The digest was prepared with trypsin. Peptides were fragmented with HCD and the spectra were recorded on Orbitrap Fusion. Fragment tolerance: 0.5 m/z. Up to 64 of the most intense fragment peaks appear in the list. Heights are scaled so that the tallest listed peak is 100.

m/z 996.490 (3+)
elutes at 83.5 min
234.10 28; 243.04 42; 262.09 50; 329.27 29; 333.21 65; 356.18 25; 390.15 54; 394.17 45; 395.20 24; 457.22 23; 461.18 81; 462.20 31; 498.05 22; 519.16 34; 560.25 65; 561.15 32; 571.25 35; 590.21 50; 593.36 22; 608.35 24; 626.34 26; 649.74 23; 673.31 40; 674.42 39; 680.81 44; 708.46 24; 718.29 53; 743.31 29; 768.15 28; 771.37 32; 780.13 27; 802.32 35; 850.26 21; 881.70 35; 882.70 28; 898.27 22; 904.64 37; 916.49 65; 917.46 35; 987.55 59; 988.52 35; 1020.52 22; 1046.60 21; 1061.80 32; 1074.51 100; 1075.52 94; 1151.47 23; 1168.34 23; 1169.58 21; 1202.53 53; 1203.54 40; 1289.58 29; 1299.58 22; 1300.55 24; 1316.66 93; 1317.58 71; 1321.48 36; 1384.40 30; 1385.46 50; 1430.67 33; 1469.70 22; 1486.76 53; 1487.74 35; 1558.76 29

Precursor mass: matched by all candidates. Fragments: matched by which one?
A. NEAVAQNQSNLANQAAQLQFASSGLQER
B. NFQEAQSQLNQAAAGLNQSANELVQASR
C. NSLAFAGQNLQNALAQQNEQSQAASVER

The answer is NFQEAQSQLNQAAAGLNQSANELVQASR, option B. b and y ions matched to peaks: 3 for A, 21 for B and 1 for C.

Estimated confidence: 99%
Interpreted peaks:
333.21 → y3
461.18 → y4
560.25 → y5
673.31 → y6
802.32 → y7
916.49 → y8
987.55 → y9
1074.51 → y10
1202.53 → y11
1316.66 → y12
1486.76 → y14
850.26 → y17²⁺
390.15 → b3
519.16 → b4
590.21 → b5
718.29 → b6
1046.60 → b9
1430.67 → b13
1558.76 → b15
780.13 → b15²⁺
1469.70 → y14-NH3
234.10 → a2
262.09 → y2 or b2
1299.58 → y25²⁺ or y12-NH3
462.20 → y4 M+1
561.15 → y5 M+1
917.46 → y8 M+1
988.52 → y9 M+1
1203.54 → y11 M+1
1317.58 → y12 M+1
1487.74 → y14 M+1